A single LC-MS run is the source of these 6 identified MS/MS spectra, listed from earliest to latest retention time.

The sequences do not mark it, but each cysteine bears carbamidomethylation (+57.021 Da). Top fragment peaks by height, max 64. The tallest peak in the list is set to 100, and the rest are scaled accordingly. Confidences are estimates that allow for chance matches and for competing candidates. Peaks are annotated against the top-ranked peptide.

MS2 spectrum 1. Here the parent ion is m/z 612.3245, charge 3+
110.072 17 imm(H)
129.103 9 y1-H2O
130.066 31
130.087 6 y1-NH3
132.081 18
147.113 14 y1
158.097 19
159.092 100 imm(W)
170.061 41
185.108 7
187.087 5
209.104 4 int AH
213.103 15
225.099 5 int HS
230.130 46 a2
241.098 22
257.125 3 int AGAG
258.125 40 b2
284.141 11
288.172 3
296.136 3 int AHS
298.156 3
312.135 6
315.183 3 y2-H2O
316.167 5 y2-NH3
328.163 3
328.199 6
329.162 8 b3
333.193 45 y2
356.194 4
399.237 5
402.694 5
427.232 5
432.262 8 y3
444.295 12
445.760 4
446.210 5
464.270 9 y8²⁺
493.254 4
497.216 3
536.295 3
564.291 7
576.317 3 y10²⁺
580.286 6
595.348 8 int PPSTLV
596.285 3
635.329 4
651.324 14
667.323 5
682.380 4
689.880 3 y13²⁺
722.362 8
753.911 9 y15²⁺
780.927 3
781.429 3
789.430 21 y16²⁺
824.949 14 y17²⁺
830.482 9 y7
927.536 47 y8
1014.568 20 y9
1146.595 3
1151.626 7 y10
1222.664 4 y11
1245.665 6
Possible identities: {"WAAGAGVAHSPPSTLVWK": "very high, 99%"}
Share of listed intensity explained: 61% | Bonds covered: 12 of 17 | Protein match: Lamin-B2 (LMNB2, Q03252) | Protein's organism: Homo sapiens | Measured neutral mass: 1833.952 Da

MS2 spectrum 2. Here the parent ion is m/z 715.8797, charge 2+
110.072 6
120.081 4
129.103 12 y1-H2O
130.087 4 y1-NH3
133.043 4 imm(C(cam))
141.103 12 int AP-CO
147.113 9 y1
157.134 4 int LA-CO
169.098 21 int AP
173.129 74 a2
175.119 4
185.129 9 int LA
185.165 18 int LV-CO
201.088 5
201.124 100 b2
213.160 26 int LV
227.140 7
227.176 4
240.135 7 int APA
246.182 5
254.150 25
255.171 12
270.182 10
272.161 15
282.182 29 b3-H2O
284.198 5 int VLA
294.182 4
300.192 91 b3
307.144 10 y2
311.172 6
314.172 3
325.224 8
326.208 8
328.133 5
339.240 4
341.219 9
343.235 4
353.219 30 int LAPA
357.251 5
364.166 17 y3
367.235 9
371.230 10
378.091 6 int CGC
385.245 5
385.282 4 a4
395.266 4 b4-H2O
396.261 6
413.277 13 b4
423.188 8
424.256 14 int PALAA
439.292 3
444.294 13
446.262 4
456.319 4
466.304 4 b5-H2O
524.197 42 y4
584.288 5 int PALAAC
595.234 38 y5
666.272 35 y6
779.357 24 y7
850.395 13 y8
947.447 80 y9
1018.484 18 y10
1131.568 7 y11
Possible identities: {"SLVLAPALAACGCK": "very high, 99%"}
Share of listed intensity explained: 79% | Bonds covered: 12 of 13 | Protein match: Thymidine phosphorylase (TYMP, P19971) | Protein's organism: Homo sapiens | Measured neutral mass: 1429.745 Da

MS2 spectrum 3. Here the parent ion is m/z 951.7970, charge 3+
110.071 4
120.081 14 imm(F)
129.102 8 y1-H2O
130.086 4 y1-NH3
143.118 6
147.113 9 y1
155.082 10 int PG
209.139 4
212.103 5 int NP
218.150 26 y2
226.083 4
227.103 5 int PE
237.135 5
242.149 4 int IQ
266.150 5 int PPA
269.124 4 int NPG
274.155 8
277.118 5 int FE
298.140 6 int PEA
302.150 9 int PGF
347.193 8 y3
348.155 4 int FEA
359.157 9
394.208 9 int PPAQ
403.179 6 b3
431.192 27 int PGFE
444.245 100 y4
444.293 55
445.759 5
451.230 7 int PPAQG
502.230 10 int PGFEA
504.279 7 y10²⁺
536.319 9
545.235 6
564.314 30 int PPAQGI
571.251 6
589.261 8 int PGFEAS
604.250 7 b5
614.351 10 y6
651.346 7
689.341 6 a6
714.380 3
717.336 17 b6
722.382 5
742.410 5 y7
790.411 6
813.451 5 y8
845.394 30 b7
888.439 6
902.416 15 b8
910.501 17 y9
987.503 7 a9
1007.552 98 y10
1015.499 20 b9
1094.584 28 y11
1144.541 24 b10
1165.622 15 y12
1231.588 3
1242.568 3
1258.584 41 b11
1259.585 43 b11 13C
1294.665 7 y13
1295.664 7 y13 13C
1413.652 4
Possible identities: {"RMDSNIQGIENPGFEASPPAQGIPEAK": "very high, 99%"}
Share of listed intensity explained: 82% | Bonds covered: 20 of 26 | Protein match: V-type immunoglobulin domain-containing suppressor of T-cell activation (VSIR, Q9H7M9) | Protein's organism: Homo sapiens | Measured neutral mass: 2852.369 Da

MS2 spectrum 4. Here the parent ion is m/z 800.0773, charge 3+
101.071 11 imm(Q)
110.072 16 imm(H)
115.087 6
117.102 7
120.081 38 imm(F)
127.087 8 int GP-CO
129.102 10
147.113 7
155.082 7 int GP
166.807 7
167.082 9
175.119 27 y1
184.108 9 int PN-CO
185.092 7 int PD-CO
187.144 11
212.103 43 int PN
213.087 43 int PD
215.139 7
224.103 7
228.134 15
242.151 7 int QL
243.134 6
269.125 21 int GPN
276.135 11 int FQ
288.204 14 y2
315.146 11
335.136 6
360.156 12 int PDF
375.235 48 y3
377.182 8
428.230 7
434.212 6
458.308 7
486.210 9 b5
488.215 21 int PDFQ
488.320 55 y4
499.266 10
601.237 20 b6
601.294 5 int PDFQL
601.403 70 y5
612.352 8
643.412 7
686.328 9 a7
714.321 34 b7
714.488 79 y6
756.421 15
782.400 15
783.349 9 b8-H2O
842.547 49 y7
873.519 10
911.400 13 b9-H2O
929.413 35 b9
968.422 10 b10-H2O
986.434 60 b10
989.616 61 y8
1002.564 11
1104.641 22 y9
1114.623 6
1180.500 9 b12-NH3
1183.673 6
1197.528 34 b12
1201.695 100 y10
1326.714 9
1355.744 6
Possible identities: {"GSFGHDLSQGPNPDFQLLLSLR": "very high, 99%"}
Share of listed intensity explained: 81% | Bonds covered: 15 of 21 | Protein match: Pyridoxal phosphate homeostasis protein (PLPBP, O94903) | Protein's organism: Homo sapiens | Measured neutral mass: 2397.210 Da

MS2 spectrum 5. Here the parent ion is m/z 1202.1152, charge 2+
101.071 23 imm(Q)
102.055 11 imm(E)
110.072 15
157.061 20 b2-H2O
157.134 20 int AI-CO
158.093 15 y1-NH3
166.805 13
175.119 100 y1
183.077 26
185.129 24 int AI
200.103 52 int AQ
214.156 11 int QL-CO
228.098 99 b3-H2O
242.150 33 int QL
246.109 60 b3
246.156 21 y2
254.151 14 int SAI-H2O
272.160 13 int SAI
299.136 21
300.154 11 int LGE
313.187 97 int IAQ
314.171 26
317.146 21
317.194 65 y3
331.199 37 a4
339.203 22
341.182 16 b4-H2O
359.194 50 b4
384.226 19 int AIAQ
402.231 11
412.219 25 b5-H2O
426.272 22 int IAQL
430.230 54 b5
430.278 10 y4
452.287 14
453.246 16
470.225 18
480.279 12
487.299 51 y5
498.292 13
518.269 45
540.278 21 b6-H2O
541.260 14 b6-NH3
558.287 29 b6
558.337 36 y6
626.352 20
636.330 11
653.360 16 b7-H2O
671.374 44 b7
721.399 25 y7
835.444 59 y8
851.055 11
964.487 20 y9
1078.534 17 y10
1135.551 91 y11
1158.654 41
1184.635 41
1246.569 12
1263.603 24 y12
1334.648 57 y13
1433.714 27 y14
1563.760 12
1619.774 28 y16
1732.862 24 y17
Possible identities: {"SSAIAQLLGEVAQGNENYAGIAAR": "very high, 99%"}
Share of listed intensity explained: 78% | Bonds covered: 20 of 23 | Protein match: Talin-1 (TLN1, Q9Y490) | Protein's organism: Homo sapiens | Measured neutral mass: 2402.216 Da

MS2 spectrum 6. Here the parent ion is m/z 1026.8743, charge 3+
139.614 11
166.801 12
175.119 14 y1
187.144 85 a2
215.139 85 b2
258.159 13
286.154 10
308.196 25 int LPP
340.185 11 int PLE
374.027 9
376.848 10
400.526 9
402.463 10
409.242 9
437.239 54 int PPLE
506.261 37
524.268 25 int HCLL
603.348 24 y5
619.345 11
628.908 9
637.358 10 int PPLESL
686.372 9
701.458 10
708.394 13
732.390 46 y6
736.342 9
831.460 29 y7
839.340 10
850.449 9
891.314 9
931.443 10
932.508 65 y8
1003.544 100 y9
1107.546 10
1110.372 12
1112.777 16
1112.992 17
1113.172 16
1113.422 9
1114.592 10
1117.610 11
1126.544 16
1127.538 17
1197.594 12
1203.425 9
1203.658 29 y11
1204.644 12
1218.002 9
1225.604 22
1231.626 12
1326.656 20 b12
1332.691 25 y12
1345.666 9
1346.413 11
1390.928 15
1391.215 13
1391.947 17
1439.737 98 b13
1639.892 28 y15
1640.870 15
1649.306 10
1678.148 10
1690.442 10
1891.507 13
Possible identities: {"TLVGGPEYVHCLLPPLESLATVEETVVR": "high, 90%"}
Share of listed intensity explained: 58% | Bonds covered: 11 of 27 | Protein match: Serine/threonine-protein phosphatase 2A 65 kDa regulatory subunit A alpha isoform (PPP2R1A, P30153) | Protein's organism: Homo sapiens | Measured neutral mass: 3077.601 Da

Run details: The sample derives from Homo sapiens. Sample conditions: clinical group: histologically normal; time: adult; material: monocytes; extract: basic reversed-phase peptide fractionation; method: basic reversed-phase fractionation, LTQ Orbitrap Velos; fraction: 01. The experiment used HCD for fragmentation.